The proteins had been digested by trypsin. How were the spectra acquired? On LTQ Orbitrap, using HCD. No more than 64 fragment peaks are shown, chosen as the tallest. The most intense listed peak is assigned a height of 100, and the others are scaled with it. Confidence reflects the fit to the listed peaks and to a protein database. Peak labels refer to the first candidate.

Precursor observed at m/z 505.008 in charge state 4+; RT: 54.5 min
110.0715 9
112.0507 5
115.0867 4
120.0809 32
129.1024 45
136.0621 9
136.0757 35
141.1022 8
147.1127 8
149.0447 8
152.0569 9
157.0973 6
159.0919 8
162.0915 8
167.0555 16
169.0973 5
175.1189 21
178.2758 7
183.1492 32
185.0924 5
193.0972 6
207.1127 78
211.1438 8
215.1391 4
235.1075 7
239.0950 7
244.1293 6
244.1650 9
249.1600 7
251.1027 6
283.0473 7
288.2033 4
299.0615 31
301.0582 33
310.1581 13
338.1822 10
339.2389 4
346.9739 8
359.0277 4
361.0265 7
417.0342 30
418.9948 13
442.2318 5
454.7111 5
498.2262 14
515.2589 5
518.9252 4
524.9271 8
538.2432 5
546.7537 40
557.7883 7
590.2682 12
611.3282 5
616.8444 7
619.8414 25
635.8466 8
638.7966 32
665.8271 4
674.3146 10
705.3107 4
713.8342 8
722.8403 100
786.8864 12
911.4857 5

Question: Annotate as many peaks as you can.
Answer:
175.12: y1 +R
454.71: y7^2
498.23: y8^2 +S
546.75: y9^2 +P
590.27: y10^2 +S
638.80: y11^2 +P
674.31: y12^2 +A
722.84: y13^2 +P
786.89: y14^2 +K
524.93: y14^3
235.11: b2 +SF
705.31: y6-NH3
538.24: y9-NH3^2
713.83: y13-H2O^2
207.11: a2
141.10: internal-PA-CO
157.10: internal-PS-CO
169.10: internal-PA
183.15: internal-PI-CO
185.09: internal-PS
211.14: internal-PI
339.24: internal-PIK
120.08: immonium F
159.09: immonium W

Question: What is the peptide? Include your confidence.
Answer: SFPIKPAPSPSWSGSC[+57.0215]RR (0.99)

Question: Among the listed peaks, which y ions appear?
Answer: y1, y7, y8, y9, y10, y11, y12, y13 and y14.

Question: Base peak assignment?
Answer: Peak m/z 722.8403 -> y13^2: the last 13 residues (PAPSPSWSGSCRR), charge 2+.

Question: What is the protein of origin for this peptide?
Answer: Sentrin-specific protease 1 (Senp1, P59110), residues 149 to 166.